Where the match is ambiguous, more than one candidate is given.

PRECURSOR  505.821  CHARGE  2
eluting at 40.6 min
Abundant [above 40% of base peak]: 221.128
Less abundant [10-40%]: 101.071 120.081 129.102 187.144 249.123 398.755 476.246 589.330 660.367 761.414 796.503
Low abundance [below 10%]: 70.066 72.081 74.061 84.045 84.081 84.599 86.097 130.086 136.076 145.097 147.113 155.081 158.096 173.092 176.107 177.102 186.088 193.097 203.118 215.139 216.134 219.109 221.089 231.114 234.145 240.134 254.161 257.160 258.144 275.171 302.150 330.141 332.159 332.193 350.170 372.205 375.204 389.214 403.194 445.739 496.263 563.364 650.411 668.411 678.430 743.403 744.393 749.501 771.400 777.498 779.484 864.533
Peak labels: 147.11 = y1 | 234.15 = y2 | 796.50 = y7 | 398.76 = y7++ | 215.14 = b2 | 678.43 = b6 | 777.50 = b7 | 864.53 = b8 | 129.10 = y1-H2O | 130.09 = y1-NH3 | 216.13 = y2-H2O | 779.48 = y7-NH3 | 74.06 = a1 | 187.14 = a2 | 749.50 = a7 | 563.36 = PRPLV internal | 70.07 = P immonium | 72.08 = V immonium | 84.08 = K-NH3 immonium | 86.10 = L/I immonium
Best candidate: TLPRPLVSK - 95%
Modifications: none
Elemental formula: C46H83N13O12
Backbone bonds with an ion: 4 of 8
Protein: TonB-dependent receptor, plug (PBR_0363, D8DY14)
Cleavage: one end was not made by the enzyme
Order not fixed by the main ion series: T1-L2, P3-L6

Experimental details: Species: Segatella baroniae B14. Recorded for this sample: strain: B14; material: cells; medium: M2-B. Proteolytic enzyme: trypsin. Spectra were acquired by HCD fragmentation; the instrument was Q Exactive HF.